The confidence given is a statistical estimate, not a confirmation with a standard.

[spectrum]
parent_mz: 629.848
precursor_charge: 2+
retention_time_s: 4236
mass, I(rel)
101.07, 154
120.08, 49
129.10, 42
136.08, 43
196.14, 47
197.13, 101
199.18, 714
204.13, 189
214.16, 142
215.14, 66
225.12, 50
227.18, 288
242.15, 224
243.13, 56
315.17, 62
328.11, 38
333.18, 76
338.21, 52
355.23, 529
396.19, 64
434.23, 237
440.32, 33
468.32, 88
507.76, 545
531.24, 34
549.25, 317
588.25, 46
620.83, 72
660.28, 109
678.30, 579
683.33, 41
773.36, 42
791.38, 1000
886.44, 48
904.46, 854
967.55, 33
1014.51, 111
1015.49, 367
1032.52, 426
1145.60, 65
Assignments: y2 (204.13); y3 (333.18); y4 (434.23); y5 (549.25); y6 (678.30); y7 (791.38); y7++ (396.19); y8 (904.46); y9 (1032.52); y10 (1145.60); b2 (227.18); b3 (355.23); b4 (468.32); y1-H2O (129.10); y3-H2O (315.17); y5-H2O (531.24); y6-H2O (660.28); y7-H2O (773.36); y9-H2O (1014.51); y9-NH3 (1015.49); y9-H2O++ (507.76); b3-NH3 (338.21); a2 (199.18); a4 (440.32); internal-LQ-CO (214.16); internal-LE-CO (215.14); internal-LE-H2O (225.12); internal-LQ (242.15); internal-LE (243.13); immonium Q (101.07)
Hits:
* LLQILEDTEGK: confident, 99%
PTMs: none | Explained intensity: 94% | Measured neutral mass: 1257.681 Da

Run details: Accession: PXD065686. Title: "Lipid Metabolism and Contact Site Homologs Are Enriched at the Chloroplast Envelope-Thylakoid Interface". The origin of the sample is Lathyrus oleraceus. The sample: material: chloroplast membrane fraction; extract: sucrose gradient membrane fraction, in-gel tryptic digest. The protein sample was treated with trypsin for digestion. Spectra were acquired on Orbitrap Eclipse.